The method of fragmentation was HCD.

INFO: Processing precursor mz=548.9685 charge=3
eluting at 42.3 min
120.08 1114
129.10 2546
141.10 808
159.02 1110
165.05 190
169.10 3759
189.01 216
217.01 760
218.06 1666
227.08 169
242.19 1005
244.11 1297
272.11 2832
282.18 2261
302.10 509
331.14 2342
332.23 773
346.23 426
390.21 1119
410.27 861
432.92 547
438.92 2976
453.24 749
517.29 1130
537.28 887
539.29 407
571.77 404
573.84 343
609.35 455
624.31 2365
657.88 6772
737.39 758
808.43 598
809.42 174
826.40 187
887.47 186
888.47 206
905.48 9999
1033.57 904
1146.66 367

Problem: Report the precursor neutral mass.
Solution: 1643.884 Da, which is the difference m/z − 1.00728 multiplied by 3.

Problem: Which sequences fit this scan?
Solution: C(cam)GIPAIKPALSFSQR
Chance of being right: 99%

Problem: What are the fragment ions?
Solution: 905.48 y8 | 657.88 y12²⁺ | 169.10 internal PA | 438.92 y12³⁺ | 624.31 y5 | 331.14 b3 | 282.18 internal IPA | 218.06 b2 | 517.29 y9²⁺ | 390.21 y3 | 120.08 imm F | 242.19 internal IK | 1033.57 y9 | 537.28 y4 | 410.27 internal PAIK | 141.10 internal PA-CO | 737.39 y6 | 453.24 y8²⁺ | 808.43 y7 | 609.35 y11²⁺ | 1146.66 y10 | 573.84 y10²⁺ | 887.47 y8-H2O